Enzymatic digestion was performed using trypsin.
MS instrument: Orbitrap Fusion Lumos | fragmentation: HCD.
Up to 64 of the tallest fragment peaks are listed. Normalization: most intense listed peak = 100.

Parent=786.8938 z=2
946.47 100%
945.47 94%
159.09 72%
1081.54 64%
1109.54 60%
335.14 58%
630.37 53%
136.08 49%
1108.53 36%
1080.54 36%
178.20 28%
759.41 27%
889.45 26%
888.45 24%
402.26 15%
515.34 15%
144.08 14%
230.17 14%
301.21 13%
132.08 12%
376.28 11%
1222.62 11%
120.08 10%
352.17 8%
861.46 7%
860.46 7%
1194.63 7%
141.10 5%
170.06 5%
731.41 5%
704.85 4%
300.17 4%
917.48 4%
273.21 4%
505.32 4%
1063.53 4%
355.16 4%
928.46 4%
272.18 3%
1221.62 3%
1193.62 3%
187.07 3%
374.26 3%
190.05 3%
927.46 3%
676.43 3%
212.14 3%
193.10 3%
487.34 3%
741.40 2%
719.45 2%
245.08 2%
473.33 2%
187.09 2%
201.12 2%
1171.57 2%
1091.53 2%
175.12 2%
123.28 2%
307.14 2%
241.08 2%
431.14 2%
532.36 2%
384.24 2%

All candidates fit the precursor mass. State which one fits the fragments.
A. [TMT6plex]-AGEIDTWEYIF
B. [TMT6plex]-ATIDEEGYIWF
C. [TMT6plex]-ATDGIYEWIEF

B
Matched b and y ions: 1 for A, 10 for B and 2 for C.

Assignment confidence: high
Fragment assignments: immonium F = 120.08, immonium Y = 136.08, immonium W = 159.09, internal EG = 187.07, whole tag = 230.17, internal DE = 245.08, internal IW-CO = 272.18, a1+ = 273.21, internal IW = 300.17, b1+ = 301.21, y2+ = 352.17, a2+ = 374.26, b2-H2O+ = 384.24, b2+ = 402.26, internal DEEG = 431.14, a3+ = 487.34, b3+ = 515.34, b4+ = 630.37, a5+ = 731.41, b5-H2O+ = 741.40, b5+ = 759.41, a6+ = 860.46, a6+ M+1 = 861.46, b6+ = 888.45, b6+ M+1 = 889.45, a7+ = 917.48, b7-H2O+ = 927.46, b7+ = 945.47, b7+ M+1 = 946.47, a8+ = 1080.54, b8+ = 1108.53, a9+ = 1193.62, b9+ = 1221.62